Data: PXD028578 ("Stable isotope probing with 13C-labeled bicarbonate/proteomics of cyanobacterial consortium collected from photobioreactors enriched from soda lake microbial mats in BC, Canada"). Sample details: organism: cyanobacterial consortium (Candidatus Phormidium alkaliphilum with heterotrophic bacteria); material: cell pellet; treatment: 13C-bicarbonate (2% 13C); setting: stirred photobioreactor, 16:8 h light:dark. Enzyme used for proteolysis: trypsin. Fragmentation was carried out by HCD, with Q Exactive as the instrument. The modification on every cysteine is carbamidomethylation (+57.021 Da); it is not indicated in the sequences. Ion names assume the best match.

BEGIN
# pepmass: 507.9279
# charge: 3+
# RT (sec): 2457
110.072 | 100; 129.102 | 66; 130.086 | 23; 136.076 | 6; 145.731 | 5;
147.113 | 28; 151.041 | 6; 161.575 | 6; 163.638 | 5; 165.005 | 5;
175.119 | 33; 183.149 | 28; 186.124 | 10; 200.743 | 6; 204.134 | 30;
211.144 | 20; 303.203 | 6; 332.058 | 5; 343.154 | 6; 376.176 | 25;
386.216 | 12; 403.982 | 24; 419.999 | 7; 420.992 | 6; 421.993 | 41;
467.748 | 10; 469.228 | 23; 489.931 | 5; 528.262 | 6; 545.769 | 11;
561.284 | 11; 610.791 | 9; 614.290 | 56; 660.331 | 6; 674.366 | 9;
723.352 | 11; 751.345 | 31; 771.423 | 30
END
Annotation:
m/z 110.07: imm H
m/z 129.10: y_1-H2O
m/z 130.09: y_1-NH3
m/z 147.11: y_1
m/z 183.15: internal-PI-CO
m/z 186.12: y_2-H2O
m/z 204.13: y_2
m/z 211.14: internal-PI
m/z 303.20: y_3
m/z 376.18: b_6^2
m/z 386.22: y_7^2
m/z 469.23: internal-PIEE
m/z 545.77: b_9^2
m/z 561.28: y_5
m/z 610.79: y_11-NH3^2
m/z 614.29: b_5
m/z 674.37: y_6
m/z 723.35: a_6
m/z 751.35: b_6
m/z 771.42: y_7
Proposed sequence: RQEAEHPIEEVGK (99%)
Chemical formula: C64H104N20O23
Mass error: +2.3 ppm
Intensity explained: 74%
Bond coverage: 8 of 12
Precursor neutral mass: 1520.762 Da
Stretches of unproven order: R1-E5